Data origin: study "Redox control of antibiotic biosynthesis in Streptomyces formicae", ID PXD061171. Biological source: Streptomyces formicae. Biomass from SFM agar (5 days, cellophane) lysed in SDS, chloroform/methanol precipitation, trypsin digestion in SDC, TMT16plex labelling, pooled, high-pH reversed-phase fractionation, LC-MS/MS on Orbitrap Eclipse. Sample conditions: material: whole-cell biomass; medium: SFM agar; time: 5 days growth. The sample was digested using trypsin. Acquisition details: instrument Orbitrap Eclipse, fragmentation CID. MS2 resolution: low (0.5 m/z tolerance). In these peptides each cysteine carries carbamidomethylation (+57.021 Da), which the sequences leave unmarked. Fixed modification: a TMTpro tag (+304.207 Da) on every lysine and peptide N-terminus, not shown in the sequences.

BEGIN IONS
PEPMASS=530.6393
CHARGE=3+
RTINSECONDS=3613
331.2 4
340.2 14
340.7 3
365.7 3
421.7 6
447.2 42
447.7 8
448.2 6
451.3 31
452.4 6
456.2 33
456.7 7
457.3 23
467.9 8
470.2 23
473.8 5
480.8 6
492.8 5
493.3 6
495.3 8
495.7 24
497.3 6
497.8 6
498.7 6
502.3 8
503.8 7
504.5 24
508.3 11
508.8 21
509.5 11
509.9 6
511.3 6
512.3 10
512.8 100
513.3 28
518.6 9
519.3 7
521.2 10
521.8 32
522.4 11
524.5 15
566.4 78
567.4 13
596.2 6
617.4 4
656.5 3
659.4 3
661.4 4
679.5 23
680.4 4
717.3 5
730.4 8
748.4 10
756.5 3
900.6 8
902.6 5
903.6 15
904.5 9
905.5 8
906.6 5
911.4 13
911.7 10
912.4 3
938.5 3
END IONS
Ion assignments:
451.3: y1 +K
566.4: y2 +D
679.5: y3 +I
340.2: y3++
748.4: b4
456.2: b5++ +Y
512.8: b6++ +I
730.4: b4-H2O
447.2: b5-H2O++
452.4: y1 M+1
567.4: y2 M+1
680.4: y3 M+1
Best match: VEQSYIDK (99%)
Chemical formula: C59[13C]14H118N12[15N]4O22; Mass error: +0.2 ppm; Intensity explained: 43%; Cleavages seen: 4 of 7; From protein: Corrinoid adenosyltransferase (KY5_5498c, A0A291QG72); Position in protein: 91-98; Taxon: Streptomyces formicae; Residues whose order the peaks leave open: V1-S4